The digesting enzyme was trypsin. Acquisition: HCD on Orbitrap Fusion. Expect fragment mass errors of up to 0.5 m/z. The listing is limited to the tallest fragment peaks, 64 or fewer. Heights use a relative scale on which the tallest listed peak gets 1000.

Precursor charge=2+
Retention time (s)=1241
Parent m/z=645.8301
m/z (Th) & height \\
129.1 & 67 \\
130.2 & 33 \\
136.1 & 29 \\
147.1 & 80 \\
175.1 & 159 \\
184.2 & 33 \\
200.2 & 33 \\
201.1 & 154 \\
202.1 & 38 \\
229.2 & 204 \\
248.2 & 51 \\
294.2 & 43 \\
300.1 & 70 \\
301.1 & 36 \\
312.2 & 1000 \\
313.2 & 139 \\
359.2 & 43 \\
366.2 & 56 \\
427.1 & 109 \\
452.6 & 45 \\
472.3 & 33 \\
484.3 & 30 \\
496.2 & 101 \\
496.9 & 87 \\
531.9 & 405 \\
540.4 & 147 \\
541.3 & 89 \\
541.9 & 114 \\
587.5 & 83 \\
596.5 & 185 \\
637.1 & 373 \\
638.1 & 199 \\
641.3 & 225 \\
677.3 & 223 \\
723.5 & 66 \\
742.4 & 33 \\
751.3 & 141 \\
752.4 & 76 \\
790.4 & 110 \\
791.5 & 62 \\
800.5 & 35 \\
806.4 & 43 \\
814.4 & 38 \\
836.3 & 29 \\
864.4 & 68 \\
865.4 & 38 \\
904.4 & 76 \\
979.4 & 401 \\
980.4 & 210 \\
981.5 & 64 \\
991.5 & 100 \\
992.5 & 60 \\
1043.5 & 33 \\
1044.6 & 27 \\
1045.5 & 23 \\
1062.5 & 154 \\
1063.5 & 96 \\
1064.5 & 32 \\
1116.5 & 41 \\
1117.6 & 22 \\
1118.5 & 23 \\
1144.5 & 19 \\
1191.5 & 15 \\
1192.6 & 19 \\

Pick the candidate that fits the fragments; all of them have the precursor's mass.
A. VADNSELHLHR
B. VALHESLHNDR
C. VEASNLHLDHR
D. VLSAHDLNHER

C

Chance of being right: 0.99
Annotation: 312.2 is y2 | 531.9 is y9++ | 979.4 is b9 | 637.1 is parent-H2O++ | 677.3 is y5 | 980.4 is b9 isotope | 229.2 is b2 | 596.5 is y10++ | 175.1 is y1 | 201.1 is a2 | 1062.5 is y9 | 540.4 is y4 | 751.3 is b7 | 790.4 is y6 | 427.1 is y3 | 496.2 is y8++ | 991.5 is y8 | 1063.5 is y9 isotope | 587.5 is y10-H2O++ | 904.4 is y7 | 752.4 is b7 isotope | 300.1 is b3 | 864.4 is b8 | 791.5 is y6 isotope | 992.5 is y8 isotope | 452.6 is y7++ | 294.2 is y2-H2O | 359.2 is a4 | 1116.5 is b10 | 865.4 is b8 isotope | 484.3 is b5-NH3 | 1117.6 is b10 isotope | 1191.5 is y10